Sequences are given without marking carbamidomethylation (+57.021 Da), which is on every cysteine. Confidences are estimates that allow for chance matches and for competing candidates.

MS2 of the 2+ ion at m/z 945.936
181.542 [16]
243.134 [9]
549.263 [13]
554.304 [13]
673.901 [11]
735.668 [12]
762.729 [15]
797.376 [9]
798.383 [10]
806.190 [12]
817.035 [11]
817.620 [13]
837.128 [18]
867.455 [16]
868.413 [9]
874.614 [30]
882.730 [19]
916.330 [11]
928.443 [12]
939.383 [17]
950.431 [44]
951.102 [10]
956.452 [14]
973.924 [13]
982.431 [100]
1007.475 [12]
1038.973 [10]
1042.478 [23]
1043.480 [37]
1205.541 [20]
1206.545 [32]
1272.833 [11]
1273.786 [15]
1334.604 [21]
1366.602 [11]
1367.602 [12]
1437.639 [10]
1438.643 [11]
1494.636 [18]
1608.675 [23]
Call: ALVNCQYSSATFSTGER
Est. probability: 0.90
Elemental formula: C79H123N23O29S | Calculated mass: 1889.8578 Da | Explained intensity: 10% | Bond coverage: 5 of 16 | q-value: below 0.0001 | Protein's organism: Homo sapiens | Neutral mass: 1889.857 Da | Residues the ladder does not order: A1-Q6, T11-F12, S13-R17
Fragment ions: y5 = 549.26 | y7 = 797.38 | y8 = 868.41 | y10 = 1042.48 | y11 = 1205.54

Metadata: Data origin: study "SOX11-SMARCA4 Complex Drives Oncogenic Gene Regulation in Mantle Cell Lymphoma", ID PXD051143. Organism(s): Homo sapiens. Cleaved with trypsin. Instrument used: Orbitrap Fusion Lumos. Fragmentation used: HCD.